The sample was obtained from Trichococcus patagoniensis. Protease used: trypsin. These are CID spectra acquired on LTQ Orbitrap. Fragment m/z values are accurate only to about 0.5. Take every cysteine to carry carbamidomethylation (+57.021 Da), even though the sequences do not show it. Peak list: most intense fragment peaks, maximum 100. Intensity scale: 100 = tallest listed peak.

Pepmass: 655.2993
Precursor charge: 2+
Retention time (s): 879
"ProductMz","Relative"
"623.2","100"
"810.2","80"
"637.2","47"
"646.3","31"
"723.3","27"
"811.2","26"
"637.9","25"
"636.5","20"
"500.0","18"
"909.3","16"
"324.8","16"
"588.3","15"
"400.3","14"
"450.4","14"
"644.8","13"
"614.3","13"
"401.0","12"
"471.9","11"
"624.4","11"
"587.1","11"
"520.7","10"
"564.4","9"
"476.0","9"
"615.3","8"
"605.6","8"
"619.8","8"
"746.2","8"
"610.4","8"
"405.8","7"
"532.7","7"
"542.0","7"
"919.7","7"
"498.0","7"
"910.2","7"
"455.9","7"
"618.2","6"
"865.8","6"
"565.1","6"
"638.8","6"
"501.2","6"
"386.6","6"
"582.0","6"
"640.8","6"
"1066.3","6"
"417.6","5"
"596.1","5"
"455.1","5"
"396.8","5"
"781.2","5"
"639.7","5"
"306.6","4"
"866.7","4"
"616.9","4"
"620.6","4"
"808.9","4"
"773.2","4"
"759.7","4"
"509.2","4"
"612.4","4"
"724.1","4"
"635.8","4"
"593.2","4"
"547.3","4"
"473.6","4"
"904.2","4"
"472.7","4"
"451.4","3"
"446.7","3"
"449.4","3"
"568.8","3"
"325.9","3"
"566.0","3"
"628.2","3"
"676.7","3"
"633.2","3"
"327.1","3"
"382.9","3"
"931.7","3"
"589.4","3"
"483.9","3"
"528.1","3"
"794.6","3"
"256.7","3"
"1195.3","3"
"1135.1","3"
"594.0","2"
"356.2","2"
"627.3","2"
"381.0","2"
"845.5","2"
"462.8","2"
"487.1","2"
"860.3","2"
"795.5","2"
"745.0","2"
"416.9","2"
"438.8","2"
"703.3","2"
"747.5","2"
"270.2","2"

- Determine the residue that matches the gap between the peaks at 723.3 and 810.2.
  The distance between the peaks is 86.9, which fits the residue mass of serine (S), 87.0.

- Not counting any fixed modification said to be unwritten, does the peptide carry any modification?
  Yes, namely cyclisation to pyroglutamate on the N-terminus and oxidation on M10.

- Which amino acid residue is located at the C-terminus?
  R, arginine.

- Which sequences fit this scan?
  1. (-17.03)-QASMVSASDM(+15.99)KR (prob. 0.99)

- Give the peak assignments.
  810.2 = y7, 646.3 = parent-H2O++, 723.3 = y6, 811.2 = y7 isotope, 500.0 = b5, 909.3 = y8, 401.0 = b4, 587.1 = b6, 520.7 = y9++, 564.4 = y10++, 910.2 = y8 isotope, 501.2 = b5 isotope, 860.3 = b9